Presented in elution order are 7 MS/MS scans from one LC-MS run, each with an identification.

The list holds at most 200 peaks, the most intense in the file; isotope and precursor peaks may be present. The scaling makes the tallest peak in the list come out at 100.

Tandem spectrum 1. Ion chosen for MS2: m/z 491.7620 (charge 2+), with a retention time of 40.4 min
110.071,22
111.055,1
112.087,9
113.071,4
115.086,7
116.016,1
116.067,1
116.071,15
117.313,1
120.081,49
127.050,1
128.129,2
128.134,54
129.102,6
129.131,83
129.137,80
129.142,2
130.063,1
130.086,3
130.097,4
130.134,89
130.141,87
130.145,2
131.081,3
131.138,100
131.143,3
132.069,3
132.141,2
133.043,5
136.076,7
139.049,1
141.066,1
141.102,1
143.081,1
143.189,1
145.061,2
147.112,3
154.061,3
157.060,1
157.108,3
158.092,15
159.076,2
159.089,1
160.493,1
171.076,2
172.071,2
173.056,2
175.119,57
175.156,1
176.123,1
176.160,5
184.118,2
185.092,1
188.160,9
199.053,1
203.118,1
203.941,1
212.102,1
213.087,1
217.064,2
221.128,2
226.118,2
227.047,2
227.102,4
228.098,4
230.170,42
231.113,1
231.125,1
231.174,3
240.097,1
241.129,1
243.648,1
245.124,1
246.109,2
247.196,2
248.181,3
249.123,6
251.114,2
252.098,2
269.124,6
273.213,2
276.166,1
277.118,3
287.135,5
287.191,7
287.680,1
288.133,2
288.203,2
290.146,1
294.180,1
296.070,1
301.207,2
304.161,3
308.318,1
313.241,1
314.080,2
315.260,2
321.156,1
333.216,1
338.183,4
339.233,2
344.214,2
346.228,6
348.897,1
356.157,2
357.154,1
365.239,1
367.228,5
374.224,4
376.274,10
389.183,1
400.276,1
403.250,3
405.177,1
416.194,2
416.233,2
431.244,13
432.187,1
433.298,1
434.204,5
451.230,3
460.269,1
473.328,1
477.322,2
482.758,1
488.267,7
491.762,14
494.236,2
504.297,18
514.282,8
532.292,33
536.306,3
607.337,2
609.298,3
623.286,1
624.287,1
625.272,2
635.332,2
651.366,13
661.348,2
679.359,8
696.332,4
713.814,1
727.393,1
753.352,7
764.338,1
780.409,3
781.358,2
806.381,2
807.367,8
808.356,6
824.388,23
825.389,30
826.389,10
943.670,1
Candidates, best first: {"(+229.16)-GSGTFER": "98%"}
Intensity explained: 70% | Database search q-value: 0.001 | Measured neutral mass: 981.509 Da
Annotation:
ion	m/z
y1 +R	175.119
y2 +E	304.161
y3 +F	451.230
y5 +GT	609.298
y6 +S	696.332
b1 +(+229.16)-G	287.191
b2 +S	374.224
b3 +G	431.244
b4 +T	532.292
b5 +F	679.359
y1-18	157.108
y1-17	158.092
y2-17	287.135
y3-17	434.204
b4-18	514.282
b5-18	661.348
a2	346.228
a3	403.250
a4	504.297
a5	651.366
parent-18(2+)	482.758
parent(2+)	491.762
SGT-18 internal	228.098
SGT internal	246.109
Imm-R-17	112.087
Imm-F	120.081
tag ion	230.170
tag reporter	128.129
tag reporter	128.134
tag reporter	129.131
tag reporter	129.137
tag reporter	129.142
tag reporter	130.134
tag reporter	130.141
tag reporter	130.145
tag reporter	131.138
tag reporter	131.143
tag reporter isotope	132.141
y1 isotope	176.123
tag ion isotope	231.174

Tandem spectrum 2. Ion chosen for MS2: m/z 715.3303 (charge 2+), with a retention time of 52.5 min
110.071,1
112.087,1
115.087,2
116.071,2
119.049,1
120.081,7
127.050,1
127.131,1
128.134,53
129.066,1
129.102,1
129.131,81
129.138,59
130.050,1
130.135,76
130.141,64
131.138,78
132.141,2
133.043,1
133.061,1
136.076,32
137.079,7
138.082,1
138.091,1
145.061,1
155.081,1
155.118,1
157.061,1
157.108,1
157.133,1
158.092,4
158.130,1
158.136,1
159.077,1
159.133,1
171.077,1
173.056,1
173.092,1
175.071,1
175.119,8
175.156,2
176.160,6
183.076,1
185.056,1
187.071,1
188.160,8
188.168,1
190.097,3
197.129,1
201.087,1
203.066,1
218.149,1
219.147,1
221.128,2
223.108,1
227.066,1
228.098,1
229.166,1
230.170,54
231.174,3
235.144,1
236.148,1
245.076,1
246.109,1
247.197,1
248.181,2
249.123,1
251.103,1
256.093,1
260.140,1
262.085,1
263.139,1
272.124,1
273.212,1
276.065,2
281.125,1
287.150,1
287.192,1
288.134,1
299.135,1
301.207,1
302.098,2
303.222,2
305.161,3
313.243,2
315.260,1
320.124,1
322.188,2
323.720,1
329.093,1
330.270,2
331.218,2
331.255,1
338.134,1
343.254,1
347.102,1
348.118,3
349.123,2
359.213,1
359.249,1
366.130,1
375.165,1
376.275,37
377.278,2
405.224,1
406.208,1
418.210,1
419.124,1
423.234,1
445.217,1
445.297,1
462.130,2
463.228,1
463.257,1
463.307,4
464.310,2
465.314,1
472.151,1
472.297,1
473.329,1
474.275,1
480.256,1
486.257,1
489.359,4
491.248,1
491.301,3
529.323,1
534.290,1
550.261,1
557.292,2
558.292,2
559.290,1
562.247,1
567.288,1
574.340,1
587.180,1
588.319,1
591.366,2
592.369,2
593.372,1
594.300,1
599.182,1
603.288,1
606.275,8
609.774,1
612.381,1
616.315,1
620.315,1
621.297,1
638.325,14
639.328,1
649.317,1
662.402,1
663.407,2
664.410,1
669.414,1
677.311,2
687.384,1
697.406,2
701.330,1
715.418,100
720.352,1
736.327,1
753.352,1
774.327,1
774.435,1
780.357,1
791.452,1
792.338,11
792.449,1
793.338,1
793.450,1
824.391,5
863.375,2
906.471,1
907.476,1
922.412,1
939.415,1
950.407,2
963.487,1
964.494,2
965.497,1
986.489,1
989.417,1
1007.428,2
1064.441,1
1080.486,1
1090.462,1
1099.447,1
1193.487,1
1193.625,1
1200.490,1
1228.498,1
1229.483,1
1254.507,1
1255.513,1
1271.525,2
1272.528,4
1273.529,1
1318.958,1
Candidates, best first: {"(+229.16)-TC(+57.02)DADASGTFR": "99%"}
Intensity explained: 64% | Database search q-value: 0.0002 | Measured neutral mass: 1428.646 Da
Annotation:
ion	m/z
y1 +R	175.119
y2 +F	322.188
y3 +T	423.234
y4 +G	480.256
y5 +S	567.288
y6 +A	638.325
y7 +D	753.352
y8 +A	824.391
y9 +D	939.415
y10 +C(+57.02)	1099.447
b1 +(+229.16)-T	331.218
b2 +C(+57.02)	491.248
b3 +D	606.275
b4 +A	677.311
b5 +D	792.338
b6 +A	863.375
b7 +S	950.407
b8 +G	1007.428
y1-18	157.108
y1-17	158.092
y2-17	305.161
y3-18	405.224
y3-17	406.208
y4-17	463.228
y5-17	550.261
y6-18	620.315
y6-17	621.297
y7-17	736.327
b5-18	774.327
b8-18	989.417
b9-18	1090.462
a1	303.222
a2	463.257
a4	649.317
a7	922.412
SGT-18 internal	228.098
SGT internal	246.109
DAD internal	302.098
C(+57.02)DA internal	347.102
C(+57.02)DAD internal	462.130
Imm-R-17	112.087
Imm-F	120.081
Imm-C(cam)	133.043
tag ion	230.170
tag reporter	127.131
tag reporter	128.134
tag reporter	129.131
tag reporter	129.138
tag reporter	130.135
tag reporter	130.141
tag reporter	131.138
tag reporter isotope	132.141
tag ion isotope	231.174
y6 isotope	639.328
b5 isotope	793.338

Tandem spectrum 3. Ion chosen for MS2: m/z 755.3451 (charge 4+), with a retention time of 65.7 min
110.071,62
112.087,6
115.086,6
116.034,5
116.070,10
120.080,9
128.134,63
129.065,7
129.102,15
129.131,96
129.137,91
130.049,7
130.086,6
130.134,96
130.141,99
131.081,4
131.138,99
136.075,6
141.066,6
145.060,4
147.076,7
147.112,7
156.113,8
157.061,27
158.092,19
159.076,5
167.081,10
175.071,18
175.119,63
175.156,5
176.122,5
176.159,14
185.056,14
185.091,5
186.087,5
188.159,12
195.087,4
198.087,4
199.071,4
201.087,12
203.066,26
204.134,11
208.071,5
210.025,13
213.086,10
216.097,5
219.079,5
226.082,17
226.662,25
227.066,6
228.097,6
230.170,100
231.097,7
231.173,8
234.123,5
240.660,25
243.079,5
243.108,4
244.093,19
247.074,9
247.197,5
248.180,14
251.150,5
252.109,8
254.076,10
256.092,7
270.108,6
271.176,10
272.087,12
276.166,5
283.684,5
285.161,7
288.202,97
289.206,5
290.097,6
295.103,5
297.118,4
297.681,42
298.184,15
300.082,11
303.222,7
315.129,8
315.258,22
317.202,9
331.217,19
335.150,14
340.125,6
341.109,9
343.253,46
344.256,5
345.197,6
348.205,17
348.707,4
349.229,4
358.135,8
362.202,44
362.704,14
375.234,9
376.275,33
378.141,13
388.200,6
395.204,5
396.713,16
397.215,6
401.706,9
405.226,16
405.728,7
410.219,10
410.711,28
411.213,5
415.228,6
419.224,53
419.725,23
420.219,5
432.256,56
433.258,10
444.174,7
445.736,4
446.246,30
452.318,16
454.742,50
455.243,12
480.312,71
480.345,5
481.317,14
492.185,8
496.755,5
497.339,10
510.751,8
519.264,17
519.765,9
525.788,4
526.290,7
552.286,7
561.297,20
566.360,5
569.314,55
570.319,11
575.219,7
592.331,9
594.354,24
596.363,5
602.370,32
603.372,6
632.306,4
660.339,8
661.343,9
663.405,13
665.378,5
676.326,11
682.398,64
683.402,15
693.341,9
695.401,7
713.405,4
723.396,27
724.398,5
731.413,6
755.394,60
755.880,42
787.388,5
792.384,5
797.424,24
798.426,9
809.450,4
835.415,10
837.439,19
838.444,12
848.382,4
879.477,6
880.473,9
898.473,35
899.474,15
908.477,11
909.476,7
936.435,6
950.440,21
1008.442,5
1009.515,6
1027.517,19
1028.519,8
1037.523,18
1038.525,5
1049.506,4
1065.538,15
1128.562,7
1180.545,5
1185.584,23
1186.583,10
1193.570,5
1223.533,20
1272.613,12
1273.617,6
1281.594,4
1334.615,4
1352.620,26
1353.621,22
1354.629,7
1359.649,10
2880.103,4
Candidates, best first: {"(+229.16)-LHNENAEMDSDSSSSGTETDLHGSLR": "99%"}
Intensity explained: 71% | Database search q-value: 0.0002 | Measured neutral mass: 3017.351 Da
Annotation:
ion	m/z
y1 +R	175.119
y2 +L	288.202
y3 +S	375.234
y4 +G	432.256
y5 +H	569.314
y5(2+)	285.161
y6 +L	682.398
y7 +D	797.424
y8 +T	898.473
y9 +E	1027.517
y10 +T	1128.562
y11 +G	1185.584
y12 +S	1272.613
y13 +S	1359.649
b1 +(+229.16)-L	343.253
b2 +H	480.312
b2(2+)	240.660
b3 +N	594.354
b3(2+)	297.681
b4 +E	723.396
b4(2+)	362.202
b5 +N	837.439
b5(2+)	419.224
b6 +A	908.477
b6(2+)	454.742
b7 +E	1037.523
b7(2+)	519.264
y1-17	158.092
y2-17	271.176
y4-17	415.228
y5-17	552.286
y6-17	665.378
b5-18(2+)	410.219
b5-17(2+)	410.711
b6-18(2+)	445.736
b7-17(2+)	510.751
b10-18	1352.620
a1	315.258
a2	452.318
a3	566.360
a4	695.401
a5	809.450
GT-28 internal	131.081
GT-18 internal	141.066
SG internal	145.060
SS-28 internal	147.076
SS-18 internal	157.061
GT internal	159.076
SS internal	175.071
DS-18 internal	185.056
NA internal	186.087
HG internal	195.087
AE internal	201.087
DS internal	203.066
TE-18 internal	213.086
NE-28 internal	216.097
MD-28 internal	219.079
NE-18 internal	226.082
TE internal	231.097
NE internal	244.093
MD internal	247.074
LH internal	251.150
HN internal	252.109
SDS-18 internal	272.087
SDS internal	290.097
ENA-18 internal	297.118
ENA internal	315.129
NEN-18 internal	340.125
NEN internal	358.135
LHGS internal	395.204
ENAE internal	444.174
Imm-H	110.071
Imm-R-17	112.087
tag ion	230.170
tag reporter	128.134
tag reporter	129.131
tag reporter	129.137
tag reporter	130.134
tag reporter	130.141
tag reporter	131.138
y1 isotope	176.122
tag ion isotope	231.173
y2 isotope	289.206
b3(2+) isotope	298.184
b1 isotope	344.256
b4(2+) isotope	362.704
b5-17(2+) isotope	411.213
b5(2+) isotope	419.725
y4 isotope	433.258
b6(2+) isotope	455.243
b2 isotope	481.317
b7(2+) isotope	519.765
y5 isotope	570.319
y6 isotope	683.402
b4 isotope	724.398
y7 isotope	798.426
b5 isotope	838.444
y8 isotope	899.474
b6 isotope	909.476
y9 isotope	1028.519
b7 isotope	1038.525
y11 isotope	1186.583
y12 isotope	1273.617
b10-18 isotope	1353.621
b10-18 2nd isotope	1354.629

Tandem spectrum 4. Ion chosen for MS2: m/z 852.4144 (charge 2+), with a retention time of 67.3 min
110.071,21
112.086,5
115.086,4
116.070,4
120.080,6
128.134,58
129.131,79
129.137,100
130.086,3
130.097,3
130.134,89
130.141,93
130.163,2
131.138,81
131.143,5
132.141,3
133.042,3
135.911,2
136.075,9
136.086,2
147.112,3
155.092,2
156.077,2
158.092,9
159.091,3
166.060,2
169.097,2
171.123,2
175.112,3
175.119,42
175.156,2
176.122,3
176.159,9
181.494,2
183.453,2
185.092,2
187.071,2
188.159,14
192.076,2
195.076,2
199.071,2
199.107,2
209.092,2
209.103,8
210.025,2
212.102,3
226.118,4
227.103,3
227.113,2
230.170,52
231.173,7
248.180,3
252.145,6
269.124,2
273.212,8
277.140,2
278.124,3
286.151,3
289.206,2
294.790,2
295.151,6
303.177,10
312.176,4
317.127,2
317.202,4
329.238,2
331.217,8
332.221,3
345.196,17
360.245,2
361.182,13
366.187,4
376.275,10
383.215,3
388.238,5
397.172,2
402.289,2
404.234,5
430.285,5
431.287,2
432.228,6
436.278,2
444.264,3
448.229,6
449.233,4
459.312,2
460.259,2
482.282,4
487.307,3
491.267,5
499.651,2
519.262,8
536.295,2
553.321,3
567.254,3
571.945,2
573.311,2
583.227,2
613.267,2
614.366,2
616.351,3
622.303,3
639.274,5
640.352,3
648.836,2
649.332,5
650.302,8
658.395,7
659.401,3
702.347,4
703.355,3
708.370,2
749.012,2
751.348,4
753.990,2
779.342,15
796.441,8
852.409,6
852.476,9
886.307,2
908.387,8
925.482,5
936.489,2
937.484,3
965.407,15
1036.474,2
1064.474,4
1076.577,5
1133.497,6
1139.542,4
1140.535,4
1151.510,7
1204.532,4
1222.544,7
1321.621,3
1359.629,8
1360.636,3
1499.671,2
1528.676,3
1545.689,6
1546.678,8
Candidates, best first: {"(+229.16)-DSSMEEGVSAVAHR": "99%"}
Intensity explained: 72% | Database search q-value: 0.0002 | Measured neutral mass: 1702.814 Da
Annotation:
ion	m/z
y1 +R	175.119
y2 +H	312.176
y3 +A	383.215
y4 +V	482.282
y5 +A	553.321
y6 +S	640.352
y8 +GV	796.441
y9 +E	925.482
y13	1359.629
b1 +(+229.16)-D	345.196
b2 +S	432.228
b3 +S	519.262
b4 +M	650.302
b5 +E	779.342
b6 +E	908.387
b7 +G	965.407
b8 +V	1064.474
b9 +S	1151.510
b10 +A	1222.544
b11 +V	1321.621
y1-17	158.092
y2-17	295.151
y3-17	366.187
y5-17	536.295
b9-18	1133.497
b10-18	1204.532
a1	317.202
a2	404.234
a3	491.267
a4	622.303
a5	751.348
a8	1036.474
parent(2+)	852.409
EG internal	187.071
AH internal	209.103
Imm-H	110.071
Imm-R-17	112.086
tag ion	230.170
tag reporter	128.134
tag reporter	129.131
tag reporter	129.137
tag reporter	130.134
tag reporter	130.141
tag reporter	131.138
tag reporter	131.143
tag reporter isotope	132.141
y1 isotope	176.122
tag ion isotope	231.173
y13 isotope	1360.636

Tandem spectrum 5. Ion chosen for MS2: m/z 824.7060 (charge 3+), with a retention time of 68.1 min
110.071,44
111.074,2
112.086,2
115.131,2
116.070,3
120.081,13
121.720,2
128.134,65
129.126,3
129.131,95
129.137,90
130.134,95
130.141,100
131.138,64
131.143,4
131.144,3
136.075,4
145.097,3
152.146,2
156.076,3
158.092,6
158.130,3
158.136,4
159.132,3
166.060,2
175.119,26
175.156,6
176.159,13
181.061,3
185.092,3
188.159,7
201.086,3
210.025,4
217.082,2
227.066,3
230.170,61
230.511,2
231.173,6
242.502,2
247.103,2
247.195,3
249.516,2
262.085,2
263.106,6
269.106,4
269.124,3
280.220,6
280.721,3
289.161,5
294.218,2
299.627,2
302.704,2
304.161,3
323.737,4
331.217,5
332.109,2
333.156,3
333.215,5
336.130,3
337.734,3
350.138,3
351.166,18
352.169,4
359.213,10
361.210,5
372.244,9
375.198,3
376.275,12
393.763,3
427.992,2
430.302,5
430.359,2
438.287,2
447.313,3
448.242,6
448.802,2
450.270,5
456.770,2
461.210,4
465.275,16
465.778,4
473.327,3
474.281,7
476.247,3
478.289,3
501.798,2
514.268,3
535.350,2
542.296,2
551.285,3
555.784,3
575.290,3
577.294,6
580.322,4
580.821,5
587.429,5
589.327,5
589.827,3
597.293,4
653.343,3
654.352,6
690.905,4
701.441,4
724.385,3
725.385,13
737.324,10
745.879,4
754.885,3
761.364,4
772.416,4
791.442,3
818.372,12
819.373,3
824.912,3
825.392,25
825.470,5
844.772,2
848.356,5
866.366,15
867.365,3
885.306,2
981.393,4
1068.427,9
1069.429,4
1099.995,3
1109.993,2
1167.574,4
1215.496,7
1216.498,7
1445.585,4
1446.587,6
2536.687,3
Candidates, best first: {"(+229.16)-K(+229.16)SS(+79.97)ADTEFSDEC(+57.02)TTAER": "95%"}
Intensity explained: 66% | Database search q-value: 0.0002 | Measured neutral mass: 2471.096 Da
Annotation:
ion	m/z
y1 +R	175.119
y2 +E	304.161
y3 +A	375.198
y4 +T	476.247
y5 +T	577.294
y6 +C(+57.02)	737.324
y7 +E	866.366
y8 +D	981.393
y9 +S	1068.427
y10 +F	1215.496
y12 +TE	1445.585
b1 +(+229.16)-K(+229.16)	587.429
b1(2+)	294.218
b2(2+) +S	337.734
b5(2+) +S(+79.97)AD	514.268
y1-17	158.092
y7-18	848.356
b3-98(2+)	372.244
b4-17(2+)	448.242
b5-98(2+)	465.275
b6-18(2+)	555.784
b7-98(2+)	580.322
b10-98(2+)	754.885
SDE internal	332.109
FSD internal	350.138
Imm-R-17	112.086
Imm-F	120.081
tag ion	230.170
tag reporter	128.134
tag reporter	129.126
tag reporter	129.131
tag reporter	129.137
tag reporter	130.134
tag reporter	130.141
tag reporter	131.138
tag reporter	131.143
tag reporter	131.144
tag ion isotope	231.173
b5-98(2+) isotope	465.778
b7-98(2+) isotope	580.821
y7 isotope	867.365
y9 isotope	1069.429
y10 isotope	1216.498
y12 isotope	1446.587

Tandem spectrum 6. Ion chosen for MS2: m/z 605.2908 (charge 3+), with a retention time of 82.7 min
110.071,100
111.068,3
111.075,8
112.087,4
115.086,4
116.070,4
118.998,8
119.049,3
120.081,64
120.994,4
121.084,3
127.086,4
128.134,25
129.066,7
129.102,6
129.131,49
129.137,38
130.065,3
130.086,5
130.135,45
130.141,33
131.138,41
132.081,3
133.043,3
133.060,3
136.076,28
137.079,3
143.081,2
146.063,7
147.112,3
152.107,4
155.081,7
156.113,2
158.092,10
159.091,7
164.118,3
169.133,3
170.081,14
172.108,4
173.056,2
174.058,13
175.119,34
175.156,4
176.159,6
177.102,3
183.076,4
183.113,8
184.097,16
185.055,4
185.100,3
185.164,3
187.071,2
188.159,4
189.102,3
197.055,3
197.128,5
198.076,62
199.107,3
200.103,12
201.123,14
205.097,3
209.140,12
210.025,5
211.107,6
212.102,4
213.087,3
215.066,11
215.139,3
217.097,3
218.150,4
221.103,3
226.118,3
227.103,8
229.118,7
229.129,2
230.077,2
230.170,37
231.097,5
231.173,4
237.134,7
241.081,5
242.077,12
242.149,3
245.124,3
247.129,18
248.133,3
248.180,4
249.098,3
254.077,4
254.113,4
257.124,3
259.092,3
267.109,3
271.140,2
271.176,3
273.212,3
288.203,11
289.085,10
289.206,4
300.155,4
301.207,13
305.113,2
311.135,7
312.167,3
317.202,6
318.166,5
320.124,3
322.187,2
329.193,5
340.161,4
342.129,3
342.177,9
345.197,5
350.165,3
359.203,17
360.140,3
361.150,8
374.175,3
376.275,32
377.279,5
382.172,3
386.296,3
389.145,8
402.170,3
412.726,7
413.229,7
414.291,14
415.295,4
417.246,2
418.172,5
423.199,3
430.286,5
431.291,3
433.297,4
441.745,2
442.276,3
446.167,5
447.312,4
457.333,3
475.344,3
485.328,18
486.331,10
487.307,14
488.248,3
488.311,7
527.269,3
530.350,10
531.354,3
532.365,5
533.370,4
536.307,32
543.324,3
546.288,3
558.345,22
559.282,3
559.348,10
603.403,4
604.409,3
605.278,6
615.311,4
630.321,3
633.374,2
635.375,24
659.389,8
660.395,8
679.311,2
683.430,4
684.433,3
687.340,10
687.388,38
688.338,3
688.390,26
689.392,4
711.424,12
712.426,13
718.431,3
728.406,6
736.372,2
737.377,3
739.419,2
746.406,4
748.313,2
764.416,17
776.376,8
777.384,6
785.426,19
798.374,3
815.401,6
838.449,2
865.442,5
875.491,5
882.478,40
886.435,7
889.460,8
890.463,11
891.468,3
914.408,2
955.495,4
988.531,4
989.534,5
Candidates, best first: {"(+42.01)-MDLQAAGAQAQGAAEPSR": "90%"}
Intensity explained: 22% | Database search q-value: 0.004 | Measured neutral mass: 1812.851 Da
Annotation:
ion	m/z
y1 +R	175.119
y3 +PS	359.203
y4 +E	488.248
y5 +A	559.282
y6 +A	630.321
y7 +G	687.340
y8 +Q	815.401
y9 +A	886.435
b1 +(+42.01)-M	174.058
b2 +D	289.085
b3 +L	402.170
y1-17	158.092
y2-17	245.124
y3-17	342.177
y5-18(2+)	271.140
y8-17	798.374
a1	146.063
a3	374.175
Imm-R-17	112.087
tag reporter	128.134
tag reporter	129.131
tag reporter	129.137
tag reporter	130.135
tag reporter	130.141
tag reporter	131.138
y7 isotope	688.338
Further peaks fit a co-eluting peptide: (+229.16)-SLGAEHVITEEELR [z=3] - y2 288.203, y3 417.246, b2 430.286, b3 487.307, y4 546.288, b4 558.345, b5 687.388, y6 776.376, y7 889.460, y8 988.531

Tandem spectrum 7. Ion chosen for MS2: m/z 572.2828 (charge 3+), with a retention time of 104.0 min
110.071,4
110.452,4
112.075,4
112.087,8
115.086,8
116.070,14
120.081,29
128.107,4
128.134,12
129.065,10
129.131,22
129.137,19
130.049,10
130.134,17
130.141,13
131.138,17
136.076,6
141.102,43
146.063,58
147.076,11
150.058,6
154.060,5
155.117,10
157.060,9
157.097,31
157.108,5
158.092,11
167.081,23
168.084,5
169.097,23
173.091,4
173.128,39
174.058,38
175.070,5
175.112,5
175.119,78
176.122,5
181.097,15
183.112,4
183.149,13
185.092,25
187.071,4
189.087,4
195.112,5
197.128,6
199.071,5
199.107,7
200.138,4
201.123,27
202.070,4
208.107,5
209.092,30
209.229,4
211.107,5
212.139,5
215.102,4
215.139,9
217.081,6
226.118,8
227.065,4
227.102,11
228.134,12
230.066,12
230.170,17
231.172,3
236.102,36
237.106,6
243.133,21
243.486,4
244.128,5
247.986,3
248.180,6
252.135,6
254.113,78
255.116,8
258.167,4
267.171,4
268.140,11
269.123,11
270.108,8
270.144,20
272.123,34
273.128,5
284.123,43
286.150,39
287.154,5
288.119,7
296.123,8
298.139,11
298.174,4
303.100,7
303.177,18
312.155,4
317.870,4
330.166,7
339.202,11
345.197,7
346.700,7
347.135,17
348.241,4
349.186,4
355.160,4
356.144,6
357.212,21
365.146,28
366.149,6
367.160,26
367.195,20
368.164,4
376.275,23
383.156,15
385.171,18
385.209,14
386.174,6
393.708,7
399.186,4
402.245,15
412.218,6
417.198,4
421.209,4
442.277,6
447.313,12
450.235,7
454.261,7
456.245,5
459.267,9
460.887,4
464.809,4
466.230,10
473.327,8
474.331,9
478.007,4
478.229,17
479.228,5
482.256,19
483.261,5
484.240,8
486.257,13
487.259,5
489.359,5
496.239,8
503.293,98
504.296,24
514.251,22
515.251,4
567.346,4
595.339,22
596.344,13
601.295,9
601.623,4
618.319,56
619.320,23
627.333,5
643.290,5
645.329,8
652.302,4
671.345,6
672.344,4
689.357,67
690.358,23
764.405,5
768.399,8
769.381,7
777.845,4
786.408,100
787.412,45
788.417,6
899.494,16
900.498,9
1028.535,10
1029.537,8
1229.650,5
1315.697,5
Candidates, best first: {"(+42.01)-MEPSSLELPADTVQR": "99%"}
Intensity explained: 50% | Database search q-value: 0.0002 | Measured neutral mass: 1713.827 Da
Annotation:
ion	m/z
y1 +R	175.119
y2 +Q	303.177
y3 +V	402.245
y4 +T	503.293
y5 +D	618.319
y6 +A	689.357
y7 +P	786.408
y7(2+)	393.708
y8 +L	899.494
y9 +E	1028.535
b1 +(+42.01)-M	174.058
b2 +E	303.100
y1-18	157.108
y1-17	158.092
y2-17	286.150
y5-17	601.295
y6-18	671.345
y7-18	768.399
y7-17	769.381
a1	146.063
PSS-18 internal	254.113
ADT-18 internal	270.108
PSS internal	272.123
PAD internal	284.123
ADT internal	288.119
SLE-18 internal	312.155
SLE internal	330.166
PADT internal	385.171
PSSL internal	385.209
SSLE internal	417.198
PADTV internal	484.240
PSSLE internal	514.251
PSSLEL internal	627.333
Imm-R-17	112.087
tag reporter	128.134
tag reporter	129.131
tag reporter	129.137
tag reporter	130.134
tag reporter	130.141
tag reporter	131.138
y1 isotope	176.122
PSS-18 internal isotope	255.116
PSS internal isotope	273.128
y2-17 isotope	287.154
PADT internal isotope	386.174
y4 isotope	504.296
PSSLE internal isotope	515.251
y5 isotope	619.320
y6-18 isotope	672.344
y6 isotope	690.358
y7 isotope	787.412
y7 2nd isotope	788.417
y8 isotope	900.498
y9 isotope	1029.537

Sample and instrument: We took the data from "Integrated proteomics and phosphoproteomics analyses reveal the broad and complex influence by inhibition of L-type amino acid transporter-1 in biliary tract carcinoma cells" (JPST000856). Sample organism: Homo sapiens. Sample details: strain: KKU-100; material: biliary tract cancer cells; extract: whole proteome. The protein sample was treated with trypsin for digestion. Instrument of acquisition: Q Exactive.